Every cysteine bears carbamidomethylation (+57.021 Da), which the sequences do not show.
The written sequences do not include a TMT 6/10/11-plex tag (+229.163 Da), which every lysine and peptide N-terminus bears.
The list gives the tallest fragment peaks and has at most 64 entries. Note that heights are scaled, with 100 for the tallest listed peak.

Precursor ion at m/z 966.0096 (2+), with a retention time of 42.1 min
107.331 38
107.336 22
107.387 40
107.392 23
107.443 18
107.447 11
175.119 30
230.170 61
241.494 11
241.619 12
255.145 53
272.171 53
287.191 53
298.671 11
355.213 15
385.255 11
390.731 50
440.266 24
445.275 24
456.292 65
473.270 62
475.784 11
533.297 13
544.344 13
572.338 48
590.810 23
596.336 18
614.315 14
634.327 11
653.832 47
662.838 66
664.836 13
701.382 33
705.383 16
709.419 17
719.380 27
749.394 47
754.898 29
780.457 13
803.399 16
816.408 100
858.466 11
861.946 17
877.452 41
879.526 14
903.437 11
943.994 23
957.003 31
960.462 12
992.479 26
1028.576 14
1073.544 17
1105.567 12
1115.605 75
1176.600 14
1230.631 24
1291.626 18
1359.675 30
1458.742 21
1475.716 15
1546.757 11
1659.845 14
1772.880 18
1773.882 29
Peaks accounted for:
175.12 → y1 +R
272.17 → y2 +P
385.26 → y3 +L
456.29 → y4 +A
858.47 → y8
1028.58 → y10 +GL
1115.61 → y11 +S
1230.63 → y12 +D
1359.68 → y13 +E
1458.74 → y14 +V
287.19 → b1 +G
473.27 → b2 +W
572.34 → b3 +V
701.38 → b4 +E
816.41 → b5 +D
903.44 → b6 +S
960.46 → b7 +G
1073.54 → b8 +L
1475.72 → b12
1546.76 → b13 +A
1659.85 → b14 +L
255.15 → y2-NH3
445.28 → a2
544.34 → a3
957.00 → prec-H2O 2+
230.17 → whole tag
Top hit: GWVEDSGLTATEALPR
Confidence: 0.99
Mods: only the fixed ones; Backbone bonds with an ion: 12 of 15; Protein's organism: Oceanidesulfovibrio marinus; Residues whose order the peaks leave open: T9-E12

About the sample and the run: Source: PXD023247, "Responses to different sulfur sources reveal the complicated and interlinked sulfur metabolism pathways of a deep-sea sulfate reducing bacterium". The biological source of the sample is Oceanidesulfovibrio marinus. Sample conditions: run type: fraction series; strain: CS1; material: cells. Cleaved with trypsin. MS/MS on Q Exactive Plus, fragmentation by HCD.